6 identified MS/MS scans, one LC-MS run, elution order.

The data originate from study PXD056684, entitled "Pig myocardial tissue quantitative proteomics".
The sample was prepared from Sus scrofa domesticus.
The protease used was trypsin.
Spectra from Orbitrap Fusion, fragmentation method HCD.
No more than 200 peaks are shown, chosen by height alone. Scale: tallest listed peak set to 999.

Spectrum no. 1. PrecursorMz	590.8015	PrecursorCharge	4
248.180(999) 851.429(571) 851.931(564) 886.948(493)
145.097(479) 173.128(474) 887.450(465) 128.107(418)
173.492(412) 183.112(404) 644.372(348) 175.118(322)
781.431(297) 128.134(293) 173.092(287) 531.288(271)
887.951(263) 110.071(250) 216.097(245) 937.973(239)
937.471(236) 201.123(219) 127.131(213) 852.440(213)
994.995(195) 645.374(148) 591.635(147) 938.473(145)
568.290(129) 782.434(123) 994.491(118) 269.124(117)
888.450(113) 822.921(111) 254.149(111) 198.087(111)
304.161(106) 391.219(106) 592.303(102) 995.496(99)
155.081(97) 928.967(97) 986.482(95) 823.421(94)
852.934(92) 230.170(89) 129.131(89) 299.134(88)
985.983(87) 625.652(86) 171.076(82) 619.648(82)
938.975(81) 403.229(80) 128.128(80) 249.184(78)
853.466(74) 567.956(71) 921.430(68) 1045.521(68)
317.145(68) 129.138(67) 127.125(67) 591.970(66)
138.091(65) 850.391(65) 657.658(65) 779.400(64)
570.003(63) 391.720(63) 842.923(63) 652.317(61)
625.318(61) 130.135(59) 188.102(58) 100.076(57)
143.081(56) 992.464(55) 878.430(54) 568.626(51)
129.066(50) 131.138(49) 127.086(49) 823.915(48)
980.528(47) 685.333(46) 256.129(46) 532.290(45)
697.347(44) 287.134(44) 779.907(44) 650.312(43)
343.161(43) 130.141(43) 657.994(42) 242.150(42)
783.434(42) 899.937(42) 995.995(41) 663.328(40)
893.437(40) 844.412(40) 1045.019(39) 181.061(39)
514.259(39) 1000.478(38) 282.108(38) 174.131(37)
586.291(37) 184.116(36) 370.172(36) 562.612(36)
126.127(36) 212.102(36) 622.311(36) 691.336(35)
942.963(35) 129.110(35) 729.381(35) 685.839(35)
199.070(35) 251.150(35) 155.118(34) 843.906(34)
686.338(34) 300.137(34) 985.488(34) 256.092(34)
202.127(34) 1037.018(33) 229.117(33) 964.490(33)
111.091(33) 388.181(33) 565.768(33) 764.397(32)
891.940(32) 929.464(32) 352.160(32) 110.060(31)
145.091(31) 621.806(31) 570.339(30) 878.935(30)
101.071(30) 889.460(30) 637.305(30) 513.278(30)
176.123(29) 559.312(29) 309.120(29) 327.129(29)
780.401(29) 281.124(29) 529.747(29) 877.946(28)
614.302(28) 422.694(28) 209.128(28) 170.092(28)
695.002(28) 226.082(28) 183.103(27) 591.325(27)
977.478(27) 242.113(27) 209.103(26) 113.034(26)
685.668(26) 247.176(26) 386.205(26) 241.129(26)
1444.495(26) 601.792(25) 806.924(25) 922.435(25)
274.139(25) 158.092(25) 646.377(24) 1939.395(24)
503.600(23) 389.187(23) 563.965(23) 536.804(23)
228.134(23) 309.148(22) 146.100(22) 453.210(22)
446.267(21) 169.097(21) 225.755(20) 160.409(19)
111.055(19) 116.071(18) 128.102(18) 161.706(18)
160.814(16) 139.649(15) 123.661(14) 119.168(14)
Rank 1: [+229.1629]-VTATNTAGSTSC[+57.0215]QAHLQVER - 90%
Calculated monoisotopic mass: 2359.1753 Da
Backbone bonds with an ion: 8 of 19
Annotation: 101.07 [immonium Q], 110.07 [immonium H], 126.13 [tag reporter], 127.13 [tag reporter], 127.13 [tag reporter], 128.13 [tag reporter], 128.13 [tag reporter], 129.13 [tag reporter], 129.14 [tag reporter], 130.14 [tag reporter], 130.14 [tag reporter], 131.14 [tag reporter], 158.09 [y(1)-NH3], 175.12 [y(1)], 176.12 [y(1) 13C], 230.17 [tag ion], 287.13 [y(2)-NH3], 304.16 [y(2)], 386.21 [y(3)-NH3], 391.22 [y(6)(2+)], 391.72 [y(6)(2+) 13C], 403.23 [y(3)], 513.28 [y(4)-H2O], 514.26 [y(4)-NH3], 531.29 [y(4)], 532.29 [y(4) 13C], 614.30 [y(10)(2+)], 644.37 [y(5)], 645.37 [y(5) 13C], 646.38 [y(5) 13C2], 764.40 [y(6)-NH3], 781.43 [y(6)], 782.43 [y(6) 13C], 783.43 [y(6) 13C2], 850.39 [b(15)-NH3(2+)], 921.43 [y(17)-H2O(2+)], 980.53 [y(8)]

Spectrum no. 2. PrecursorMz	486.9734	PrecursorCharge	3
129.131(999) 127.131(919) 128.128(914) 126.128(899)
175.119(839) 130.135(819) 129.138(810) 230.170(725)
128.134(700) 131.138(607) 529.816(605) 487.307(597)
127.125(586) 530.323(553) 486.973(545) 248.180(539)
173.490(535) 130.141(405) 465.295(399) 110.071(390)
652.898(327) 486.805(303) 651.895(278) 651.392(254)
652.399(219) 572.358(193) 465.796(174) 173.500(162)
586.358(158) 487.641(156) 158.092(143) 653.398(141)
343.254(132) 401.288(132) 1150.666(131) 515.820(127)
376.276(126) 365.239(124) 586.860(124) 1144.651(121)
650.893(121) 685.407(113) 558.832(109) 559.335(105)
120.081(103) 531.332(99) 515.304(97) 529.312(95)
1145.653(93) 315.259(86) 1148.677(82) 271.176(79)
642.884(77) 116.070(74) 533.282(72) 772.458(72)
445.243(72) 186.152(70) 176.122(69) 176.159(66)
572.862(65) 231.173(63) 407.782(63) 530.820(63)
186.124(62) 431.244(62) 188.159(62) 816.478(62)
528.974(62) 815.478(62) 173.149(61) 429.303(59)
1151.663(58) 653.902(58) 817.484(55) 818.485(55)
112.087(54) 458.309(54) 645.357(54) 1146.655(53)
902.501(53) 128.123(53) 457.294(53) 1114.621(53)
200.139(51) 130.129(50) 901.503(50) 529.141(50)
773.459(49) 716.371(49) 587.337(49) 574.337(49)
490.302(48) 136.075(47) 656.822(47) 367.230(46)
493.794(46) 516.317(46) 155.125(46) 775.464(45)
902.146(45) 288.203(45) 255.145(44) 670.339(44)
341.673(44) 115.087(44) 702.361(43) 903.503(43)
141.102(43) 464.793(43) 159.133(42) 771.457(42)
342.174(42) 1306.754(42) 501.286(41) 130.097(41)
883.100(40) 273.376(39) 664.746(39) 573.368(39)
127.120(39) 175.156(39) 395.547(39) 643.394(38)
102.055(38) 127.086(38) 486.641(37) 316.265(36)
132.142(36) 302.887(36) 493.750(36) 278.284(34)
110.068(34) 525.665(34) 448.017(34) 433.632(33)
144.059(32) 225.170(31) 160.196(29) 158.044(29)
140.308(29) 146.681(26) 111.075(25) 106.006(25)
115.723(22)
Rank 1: [+229.1629]-INK[+229.1629]DELIR - 99%
Calculated monoisotopic mass: 1457.8972 Da
Backbone bonds with an ion: 7 of 7
Annotation: 102.06 [immonium E], 112.09 [immonium R-NH3], 126.13 [tag reporter], 127.12 [tag reporter], 127.13 [tag reporter], 127.13 [tag reporter], 128.12 [tag reporter], 128.13 [tag reporter], 128.13 [tag reporter], 129.13 [tag reporter], 129.14 [tag reporter], 130.13 [tag reporter], 130.14 [tag reporter], 130.14 [tag reporter], 131.14 [tag reporter], 132.14 [tag reporter 13C], 158.09 [y(1)-NH3], 175.12 [y(1)], 176.12 [y(1) 13C], 230.17 [tag ion], 231.17 [tag ion 13C], 271.18 [y(2)-NH3], 288.20 [y(2)], 315.26 [a(1)], 316.27 [a(1) 13C], 343.25 [b(1)], 401.29 [y(3)], 407.78 [b(3)(2+)], 429.30 [a(2)], 457.29 [b(2)], 465.30 [b(4)(2+)], 465.80 [b(4)(2+) 13C], 486.97 [precursor(3+)], 487.31 [precursor(3+) 13C], 487.64 [precursor(3+) 13C2], 529.82 [b(5)(2+)], 558.83 [y(7)(2+)], 559.34 [y(7)(2+) 13C], 586.36 [b(6)(2+)], 586.86 [b(6)(2+) 13C], 587.34 [internal NK[+229.1629]D], 645.36 [y(5)]

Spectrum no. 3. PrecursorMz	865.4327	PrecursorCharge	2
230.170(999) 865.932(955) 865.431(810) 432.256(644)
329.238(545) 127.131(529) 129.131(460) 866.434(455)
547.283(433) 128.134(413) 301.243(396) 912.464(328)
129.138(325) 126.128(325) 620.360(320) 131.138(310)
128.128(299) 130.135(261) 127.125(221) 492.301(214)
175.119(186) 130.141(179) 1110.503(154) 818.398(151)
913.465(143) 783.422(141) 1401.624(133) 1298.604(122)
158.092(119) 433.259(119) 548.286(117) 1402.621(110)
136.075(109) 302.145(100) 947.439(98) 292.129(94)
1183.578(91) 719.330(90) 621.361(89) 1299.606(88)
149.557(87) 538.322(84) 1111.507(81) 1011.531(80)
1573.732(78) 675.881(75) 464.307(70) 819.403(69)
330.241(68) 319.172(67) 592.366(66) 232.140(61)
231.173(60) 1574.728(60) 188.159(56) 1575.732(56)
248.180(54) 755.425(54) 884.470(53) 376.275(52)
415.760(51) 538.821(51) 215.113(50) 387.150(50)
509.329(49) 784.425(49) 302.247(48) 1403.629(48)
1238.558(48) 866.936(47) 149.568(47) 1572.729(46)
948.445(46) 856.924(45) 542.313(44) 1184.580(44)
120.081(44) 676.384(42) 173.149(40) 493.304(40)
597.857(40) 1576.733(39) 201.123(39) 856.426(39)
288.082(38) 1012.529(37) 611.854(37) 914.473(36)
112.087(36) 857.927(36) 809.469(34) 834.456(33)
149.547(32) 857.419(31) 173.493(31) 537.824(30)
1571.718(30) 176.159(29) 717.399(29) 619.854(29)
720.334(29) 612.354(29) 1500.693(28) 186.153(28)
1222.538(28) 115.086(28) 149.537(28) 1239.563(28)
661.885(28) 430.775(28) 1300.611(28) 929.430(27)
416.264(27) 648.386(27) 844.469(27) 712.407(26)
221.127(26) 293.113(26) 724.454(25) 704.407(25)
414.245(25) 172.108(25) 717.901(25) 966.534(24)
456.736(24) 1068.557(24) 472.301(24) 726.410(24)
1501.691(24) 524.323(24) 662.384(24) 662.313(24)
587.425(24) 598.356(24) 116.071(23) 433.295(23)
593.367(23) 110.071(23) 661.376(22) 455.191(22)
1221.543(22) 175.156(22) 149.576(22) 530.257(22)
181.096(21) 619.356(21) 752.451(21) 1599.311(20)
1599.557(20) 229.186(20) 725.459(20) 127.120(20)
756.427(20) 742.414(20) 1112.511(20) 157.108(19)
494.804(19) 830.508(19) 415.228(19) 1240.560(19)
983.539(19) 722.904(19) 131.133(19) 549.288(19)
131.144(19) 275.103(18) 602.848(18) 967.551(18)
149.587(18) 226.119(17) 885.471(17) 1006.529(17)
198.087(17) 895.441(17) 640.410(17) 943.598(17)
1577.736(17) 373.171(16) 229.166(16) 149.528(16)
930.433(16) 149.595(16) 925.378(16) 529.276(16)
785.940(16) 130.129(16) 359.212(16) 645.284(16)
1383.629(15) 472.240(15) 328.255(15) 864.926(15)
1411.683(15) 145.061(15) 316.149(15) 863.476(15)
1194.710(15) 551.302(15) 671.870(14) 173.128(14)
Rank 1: [+229.1629]-VYQYEVGDDLSGR - 99%
Calculated monoisotopic mass: 1728.8522 Da
Backbone bonds with an ion: 12 of 12
Annotation: 112.09 [immonium R-NH3], 126.13 [tag reporter], 127.12 [tag reporter], 127.13 [tag reporter], 127.13 [tag reporter], 128.13 [tag reporter], 128.13 [tag reporter], 129.13 [tag reporter], 129.14 [tag reporter], 130.13 [tag reporter], 130.14 [tag reporter], 130.14 [tag reporter], 131.13 [tag reporter], 131.14 [tag reporter], 131.14 [tag reporter], 136.08 [immonium Y], 145.06 [internal SG], 157.11 [y(1)-H2O], 158.09 [y(1)-NH3], 173.13 [internal LS-CO], 175.12 [y(1)], 201.12 [internal LS], 215.11 [y(2)-NH3], 230.17 [tag ion], 231.17 [tag ion 13C], 232.14 [y(2)], 275.10 [internal YE-H2O], 288.08 [internal GDD], 292.13 [internal YQ], 293.11 [internal YE], 301.24 [a(1)], 302.15 [y(3)-NH3], 302.25 [a(1) 13C], 316.15 [internal DLS], 319.17 [y(3)], 329.24 [b(1)], 330.24 [b(1) 13C], 373.17 [internal DLSG], 387.15 [internal VGDD], 414.25 [y(4)-H2O], 415.23 [y(4)-NH3], 432.26 [y(4)], 433.26 [y(4) 13C], 455.19 [internal YQY], 464.31 [a(2)], 492.30 [b(2)], 493.30 [b(2) 13C], 529.28 [y(5)-H2O], 530.26 [y(5)-NH3], 547.28 [y(5)], 548.29 [y(5) 13C], 549.29 [y(5) 13C2], 592.37 [a(3)], 593.37 [a(3) 13C], 620.36 [b(3)], 621.36 [b(3) 13C], 645.28 [y(6)-NH3], 662.31 [y(6)], 719.33 [y(7)], 720.33 [y(7) 13C], 755.43 [a(4)], 756.43 [a(4) 13C], 783.42 [b(4)], 784.43 [b(4) 13C], 818.40 [y(8)], 819.40 [y(8) 13C], 856.43 [precursor-H2O(2+)], 856.92 [precursor-NH3(2+)], 857.42 [precursor-NH3(2+) 13C], 857.93 [precursor-NH3(2+) 13C2], 865.43 [precursor(2+)], 865.93 [precursor(2+) 13C], 866.43 [precursor(2+) 13C2], 866.94 [precursor(2+) 13C3], 884.47 [a(5)], 885.47 [a(5) 13C], 895.44 [b(5)-NH3], 912.46 [b(5)], 913.47 [b(5) 13C], 914.47 [b(5) 13C2], 929.43 [y(9)-H2O], 930.43 [y(9)-H2O 13C], 947.44 [y(9)], 948.45 [y(9) 13C], 983.54 [a(6)], 1011.53 [b(6)], 1012.53 [b(6) 13C], 1068.56 [b(7)], 1110.50 [y(10)], 1111.51 [y(10) 13C], 1112.51 [y(10) 13C2], 1183.58 [b(8)], 1184.58 [b(8) 13C], 1221.54 [y(11)-NH3], 1222.54 [y(11)-NH3 13C], 1238.56 [y(11)], 1239.56 [y(11) 13C], 1240.56 [y(11) 13C2], 1298.60 [b(9)], 1299.61 [b(9) 13C], 1300.61 [b(9) 13C2], 1401.62 [y(12)], 1402.62 [y(12) 13C], 1403.63 [y(12) 13C2], 1411.68 [b(10)]

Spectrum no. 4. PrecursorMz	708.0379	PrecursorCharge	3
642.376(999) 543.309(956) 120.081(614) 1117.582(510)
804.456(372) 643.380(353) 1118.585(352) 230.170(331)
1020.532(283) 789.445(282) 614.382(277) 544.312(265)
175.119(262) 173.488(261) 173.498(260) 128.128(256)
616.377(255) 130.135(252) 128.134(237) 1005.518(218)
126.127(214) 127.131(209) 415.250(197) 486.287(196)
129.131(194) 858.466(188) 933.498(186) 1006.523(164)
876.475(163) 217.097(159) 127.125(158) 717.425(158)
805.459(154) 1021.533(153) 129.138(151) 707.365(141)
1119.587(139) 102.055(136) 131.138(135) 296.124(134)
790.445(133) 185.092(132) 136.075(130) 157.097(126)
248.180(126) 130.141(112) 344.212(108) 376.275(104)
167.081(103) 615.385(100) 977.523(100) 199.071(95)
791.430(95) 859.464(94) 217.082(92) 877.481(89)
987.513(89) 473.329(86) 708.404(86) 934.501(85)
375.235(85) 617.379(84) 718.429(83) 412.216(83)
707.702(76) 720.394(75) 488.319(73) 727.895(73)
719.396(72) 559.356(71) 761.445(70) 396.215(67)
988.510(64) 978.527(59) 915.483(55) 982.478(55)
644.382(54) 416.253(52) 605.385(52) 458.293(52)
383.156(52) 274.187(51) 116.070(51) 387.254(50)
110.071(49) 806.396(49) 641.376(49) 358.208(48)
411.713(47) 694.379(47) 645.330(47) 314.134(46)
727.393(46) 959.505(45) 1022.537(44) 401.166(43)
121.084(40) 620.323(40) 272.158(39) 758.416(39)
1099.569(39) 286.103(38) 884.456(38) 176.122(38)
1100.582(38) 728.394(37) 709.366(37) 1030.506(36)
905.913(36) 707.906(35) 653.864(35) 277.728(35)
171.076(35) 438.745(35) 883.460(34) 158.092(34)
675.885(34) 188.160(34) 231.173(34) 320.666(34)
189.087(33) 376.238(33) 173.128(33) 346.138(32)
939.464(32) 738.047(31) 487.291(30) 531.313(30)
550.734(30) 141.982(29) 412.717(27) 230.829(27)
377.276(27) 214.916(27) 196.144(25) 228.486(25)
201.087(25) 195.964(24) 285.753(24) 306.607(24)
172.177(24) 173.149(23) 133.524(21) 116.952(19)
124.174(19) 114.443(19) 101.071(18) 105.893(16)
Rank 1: [+229.1629]-NAAGVFSEPSESTGAITVR - 99%
Calculated monoisotopic mass: 2121.0905 Da
Backbone bonds with an ion: 18 of 18
Annotation: 102.06 [immonium E], 120.08 [immonium F], 121.08 [immonium F 13C], 126.13 [tag reporter], 127.13 [tag reporter], 127.13 [tag reporter], 128.13 [tag reporter], 128.13 [tag reporter], 129.13 [tag reporter], 129.14 [tag reporter], 130.14 [tag reporter], 130.14 [tag reporter], 131.14 [tag reporter], 157.10 [internal GV], 158.09 [y(1)-NH3], 167.08 [internal PS-H2O], 171.08 [internal ST-H2O], 175.12 [y(1)], 176.12 [y(1) 13C], 185.09 [internal PS], 189.09 [internal ST], 199.07 [internal SE-H2O], 217.08 [internal SE], 230.17 [tag ion], 231.17 [tag ion 13C], 274.19 [y(2)], 296.12 [internal SEP-H2O], 314.13 [internal SEP], 344.21 [b(1)], 358.21 [y(3)-NH3], 375.24 [y(3)], 376.24 [y(3) 13C], 387.25 [a(2)], 401.17 [internal SEPS], 415.25 [b(2)], 416.25 [b(2) 13C], 458.29 [a(3)], 486.29 [b(3)], 487.29 [b(3) 13C], 488.32 [y(4)], 543.31 [b(4)], 544.31 [b(4) 13C], 559.36 [y(5)], 614.38 [a(5)], 615.39 [a(5) 13C], 616.38 [y(6)], 617.38 [y(6) 13C], 642.38 [b(5)], 643.38 [b(5) 13C], 644.38 [b(5) 13C2], 717.43 [y(7)], 718.43 [y(7) 13C], 761.45 [a(6)], 789.45 [b(6)], 790.45 [b(6) 13C], 804.46 [y(8)], 805.46 [y(8) 13C], 858.47 [b(7)-H2O], 859.46 [b(7)-H2O 13C], 876.48 [b(7)], 877.48 [b(7) 13C], 915.48 [y(9)-H2O], 933.50 [y(9)], 934.50 [y(9) 13C], 977.52 [a(8)], 978.53 [a(8) 13C], 987.51 [b(8)-H2O], 988.51 [b(8)-H2O 13C], 1005.52 [b(8)], 1006.52 [b(8) 13C], 1020.53 [y(10)], 1021.53 [y(10) 13C], 1022.54 [y(10) 13C2], 1099.57 [y(11)-H2O], 1117.58 [y(11)], 1118.59 [y(11) 13C], 1119.59 [y(11) 13C2]

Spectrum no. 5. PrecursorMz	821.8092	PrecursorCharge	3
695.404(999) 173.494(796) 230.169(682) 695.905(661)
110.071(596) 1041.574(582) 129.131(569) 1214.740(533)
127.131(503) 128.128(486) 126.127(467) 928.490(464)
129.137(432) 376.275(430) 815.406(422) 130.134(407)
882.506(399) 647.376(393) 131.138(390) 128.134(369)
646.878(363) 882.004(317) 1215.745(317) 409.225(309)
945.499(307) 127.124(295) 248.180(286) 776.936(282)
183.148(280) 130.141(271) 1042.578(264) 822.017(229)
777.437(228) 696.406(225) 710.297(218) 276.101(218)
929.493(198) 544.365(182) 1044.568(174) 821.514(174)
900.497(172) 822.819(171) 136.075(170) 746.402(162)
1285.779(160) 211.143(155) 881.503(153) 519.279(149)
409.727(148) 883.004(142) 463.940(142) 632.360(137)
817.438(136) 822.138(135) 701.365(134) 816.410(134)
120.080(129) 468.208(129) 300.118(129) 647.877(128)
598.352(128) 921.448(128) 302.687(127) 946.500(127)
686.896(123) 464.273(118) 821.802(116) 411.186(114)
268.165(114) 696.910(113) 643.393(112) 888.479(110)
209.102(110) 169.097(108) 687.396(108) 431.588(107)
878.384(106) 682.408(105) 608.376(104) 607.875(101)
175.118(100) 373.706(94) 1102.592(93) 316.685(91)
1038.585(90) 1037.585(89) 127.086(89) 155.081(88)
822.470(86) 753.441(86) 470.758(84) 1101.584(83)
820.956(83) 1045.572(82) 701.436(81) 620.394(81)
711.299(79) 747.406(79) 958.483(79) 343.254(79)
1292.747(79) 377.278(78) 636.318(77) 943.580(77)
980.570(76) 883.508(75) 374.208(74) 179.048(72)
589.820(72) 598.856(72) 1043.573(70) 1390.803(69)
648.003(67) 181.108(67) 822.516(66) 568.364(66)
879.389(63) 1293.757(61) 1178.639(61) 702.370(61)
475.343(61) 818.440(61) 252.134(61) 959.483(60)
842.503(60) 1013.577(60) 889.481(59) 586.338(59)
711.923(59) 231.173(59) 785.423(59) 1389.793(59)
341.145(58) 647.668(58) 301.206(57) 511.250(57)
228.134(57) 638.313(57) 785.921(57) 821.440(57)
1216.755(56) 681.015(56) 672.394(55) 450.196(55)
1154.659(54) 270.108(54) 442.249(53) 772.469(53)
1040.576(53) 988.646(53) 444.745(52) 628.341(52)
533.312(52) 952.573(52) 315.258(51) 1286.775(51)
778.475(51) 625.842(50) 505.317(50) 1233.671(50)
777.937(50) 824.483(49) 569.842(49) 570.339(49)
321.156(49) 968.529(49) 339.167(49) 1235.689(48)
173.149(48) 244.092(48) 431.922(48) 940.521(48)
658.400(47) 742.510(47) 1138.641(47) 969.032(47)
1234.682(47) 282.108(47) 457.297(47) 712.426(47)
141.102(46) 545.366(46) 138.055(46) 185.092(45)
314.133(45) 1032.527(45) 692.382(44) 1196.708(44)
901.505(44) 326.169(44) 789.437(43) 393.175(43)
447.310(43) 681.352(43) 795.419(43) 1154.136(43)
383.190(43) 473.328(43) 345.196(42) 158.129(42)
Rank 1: [+229.1629]-LNEDNLLHAPEFVIK[+229.1629]PR - 99%
Calculated monoisotopic mass: 2462.4051 Da
Backbone bonds with an ion: 12 of 16
Annotation: 110.07 [immonium H], 120.08 [immonium F], 126.13 [tag reporter], 127.12 [tag reporter], 127.13 [tag reporter], 128.13 [tag reporter], 128.13 [tag reporter], 129.13 [tag reporter], 129.14 [tag reporter], 130.13 [tag reporter], 130.14 [tag reporter], 131.14 [tag reporter], 175.12 [y(1)], 230.17 [tag ion], 231.17 [tag ion 13C], 315.26 [a(1)], 343.25 [b(1)], 457.30 [b(2)], 586.34 [b(3)], 589.82 [b(8)(2+)], 607.88 [y(8)(2+)], 608.38 [y(8)(2+) 13C], 643.39 [y(9)(2+)], 701.37 [b(4)], 702.37 [b(4) 13C], 711.92 [y(10)(2+)], 712.43 [y(10)(2+) 13C], 742.51 [y(4)], 815.41 [b(5)], 816.41 [b(5) 13C], 821.80 [precursor(3+)], 822.14 [precursor(3+) 13C], 822.47 [precursor(3+) 13C2], 900.50 [a(6)], 901.51 [a(6) 13C], 928.49 [b(6)], 929.49 [b(6) 13C], 943.58 [internal PEFVIK[+229.1629]], 988.65 [y(6)], 1013.58 [a(7)], 1041.57 [b(7)], 1042.58 [b(7) 13C], 1043.57 [b(7) 13C2], 1178.64 [b(8)], 1214.74 [y(8)], 1215.75 [y(8) 13C], 1216.76 [y(8) 13C2], 1285.78 [y(9)], 1286.78 [y(9) 13C]

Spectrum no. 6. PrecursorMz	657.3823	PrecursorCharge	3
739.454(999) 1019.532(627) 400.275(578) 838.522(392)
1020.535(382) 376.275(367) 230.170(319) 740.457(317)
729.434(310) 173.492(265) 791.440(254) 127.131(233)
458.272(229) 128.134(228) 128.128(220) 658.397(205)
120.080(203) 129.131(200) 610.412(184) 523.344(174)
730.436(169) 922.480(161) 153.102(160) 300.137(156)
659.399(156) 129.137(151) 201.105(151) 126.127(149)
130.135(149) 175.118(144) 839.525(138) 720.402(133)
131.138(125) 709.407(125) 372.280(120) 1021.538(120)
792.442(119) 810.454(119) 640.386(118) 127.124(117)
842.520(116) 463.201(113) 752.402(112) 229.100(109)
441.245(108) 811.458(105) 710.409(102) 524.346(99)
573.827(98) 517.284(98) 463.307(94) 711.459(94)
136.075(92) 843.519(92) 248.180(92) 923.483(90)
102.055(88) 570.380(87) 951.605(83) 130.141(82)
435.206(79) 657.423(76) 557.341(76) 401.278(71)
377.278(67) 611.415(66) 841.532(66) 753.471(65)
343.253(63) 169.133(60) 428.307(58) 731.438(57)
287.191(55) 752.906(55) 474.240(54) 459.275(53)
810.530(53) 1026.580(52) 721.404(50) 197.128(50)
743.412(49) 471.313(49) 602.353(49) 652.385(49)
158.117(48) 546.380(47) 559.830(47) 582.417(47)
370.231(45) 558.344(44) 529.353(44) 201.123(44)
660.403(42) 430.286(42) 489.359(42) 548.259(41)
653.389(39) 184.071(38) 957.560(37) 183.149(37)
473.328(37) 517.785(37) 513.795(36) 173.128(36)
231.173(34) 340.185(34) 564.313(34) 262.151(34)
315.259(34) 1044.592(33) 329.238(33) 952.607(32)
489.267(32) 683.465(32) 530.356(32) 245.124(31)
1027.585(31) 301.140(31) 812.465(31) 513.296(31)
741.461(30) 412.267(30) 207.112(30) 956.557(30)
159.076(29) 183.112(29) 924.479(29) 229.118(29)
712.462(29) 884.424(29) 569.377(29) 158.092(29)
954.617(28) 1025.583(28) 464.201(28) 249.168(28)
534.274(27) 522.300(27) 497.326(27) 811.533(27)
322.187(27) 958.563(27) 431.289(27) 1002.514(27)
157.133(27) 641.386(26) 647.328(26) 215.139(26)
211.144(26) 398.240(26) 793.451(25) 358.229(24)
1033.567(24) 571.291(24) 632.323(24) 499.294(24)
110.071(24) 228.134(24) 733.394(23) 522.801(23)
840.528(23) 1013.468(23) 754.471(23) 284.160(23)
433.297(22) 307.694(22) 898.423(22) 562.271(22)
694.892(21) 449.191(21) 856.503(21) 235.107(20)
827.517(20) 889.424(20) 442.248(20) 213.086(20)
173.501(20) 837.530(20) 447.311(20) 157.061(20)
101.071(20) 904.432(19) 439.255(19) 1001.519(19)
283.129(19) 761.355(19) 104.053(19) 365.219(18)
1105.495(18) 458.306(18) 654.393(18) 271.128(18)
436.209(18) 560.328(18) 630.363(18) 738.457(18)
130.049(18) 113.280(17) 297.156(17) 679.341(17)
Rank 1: [+229.1629]-GIPIEVIPMAYVPVSR - 99%
Calculated monoisotopic mass: 1969.1273 Da
Backbone bonds with an ion: 14 of 15
Annotation: 102.06 [immonium E], 104.05 [immonium M], 126.13 [tag reporter], 127.12 [tag reporter], 127.13 [tag reporter], 128.13 [tag reporter], 128.13 [tag reporter], 129.13 [tag reporter], 129.14 [tag reporter], 130.14 [tag reporter], 130.14 [tag reporter], 131.14 [tag reporter], 136.08 [immonium Y], 158.09 [y(1)-NH3], 169.13 [internal VP-CO], 175.12 [y(1)], 183.15 [internal IP-CO], 197.13 [internal VP], 201.11 [internal PM-CO], 201.12 [internal EV-CO], 207.11 [internal AY-CO], 211.14 [internal IP], 229.10 [internal PM], 229.12 [internal EV], 230.17 [tag ion], 231.17 [tag ion 13C], 235.11 [internal AY], 245.12 [y(2)-NH3], 262.15 [y(2)], 284.16 [internal PVS], 287.19 [b(1)], 300.14 [internal PMA], 301.14 [internal PMA 13C], 340.19 [internal PIE], 372.28 [a(2)], 400.28 [b(2)], 401.28 [b(2) 13C], 439.26 [internal PIEV], 441.25 [y(4)-NH3], 442.25 [y(4)-NH3 13C], 458.27 [y(4)], 459.28 [y(4) 13C], 463.20 [internal PMAY], 464.20 [internal PMAY 13C], 497.33 [b(3)], 557.34 [y(5)], 558.34 [y(5) 13C], 562.27 [internal PMAYV], 582.42 [a(4)], 610.41 [b(4)], 611.42 [b(4) 13C], 711.46 [a(5)], 712.46 [a(5) 13C], 720.40 [y(6)], 721.40 [y(6) 13C], 739.45 [b(5)], 740.46 [b(5) 13C], 741.46 [b(5) 13C2], 791.44 [y(7)], 792.44 [y(7) 13C], 793.45 [y(7) 13C2], 810.53 [a(6)], 811.53 [a(6) 13C], 838.52 [b(6)], 839.53 [b(6) 13C], 840.53 [b(6) 13C2], 922.48 [y(8)], 923.48 [y(8) 13C], 924.48 [y(8) 13C2], 951.61 [b(7)], 952.61 [b(7) 13C], 1001.52 [y(9)-H2O], 1002.51 [y(9)-NH3], 1019.53 [y(9)], 1020.54 [y(9) 13C], 1021.54 [y(9) 13C2]
Probably co-isolated: [+229.1629]-LSVEALNSLTGEFK[+229.1629], charge 3, m/z 656.05; its peaks: 376.28 [y(1)], 430.29 [b(2)], 523.34 [y(2)], 529.35 [b(3)], 652.39 [y(3)], 658.40 [b(4)], 709.41 [y(4)], 729.43 [b(5)], 810.45 [y(5)], 842.52 [b(6)], 956.56 [b(7)]